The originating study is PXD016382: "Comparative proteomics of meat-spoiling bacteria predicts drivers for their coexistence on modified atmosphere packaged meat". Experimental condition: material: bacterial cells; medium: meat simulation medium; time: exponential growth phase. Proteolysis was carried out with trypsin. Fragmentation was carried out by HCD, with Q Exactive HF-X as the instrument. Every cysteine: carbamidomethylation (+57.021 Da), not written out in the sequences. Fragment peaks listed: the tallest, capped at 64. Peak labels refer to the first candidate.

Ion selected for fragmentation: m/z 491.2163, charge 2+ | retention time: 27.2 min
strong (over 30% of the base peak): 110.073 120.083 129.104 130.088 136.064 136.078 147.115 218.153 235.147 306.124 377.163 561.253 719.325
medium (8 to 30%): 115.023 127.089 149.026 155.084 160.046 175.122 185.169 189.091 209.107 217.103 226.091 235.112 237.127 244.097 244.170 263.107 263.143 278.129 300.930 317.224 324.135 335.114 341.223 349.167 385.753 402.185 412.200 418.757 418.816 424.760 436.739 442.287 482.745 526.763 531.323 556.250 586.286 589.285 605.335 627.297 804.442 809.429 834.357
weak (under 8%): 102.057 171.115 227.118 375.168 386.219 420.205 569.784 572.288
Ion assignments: 175.12 y_1 +R, 561.25 y_4 +PCE, 719.33 y_6 +GT, 834.36 y_7 +D, 263.11 b_2 +FD, 235.11 a_2, 102.06 imm E, 120.08 imm F
Possible identities:
1. FDGTPCER (65%)
Measured neutral mass: 980.418 Da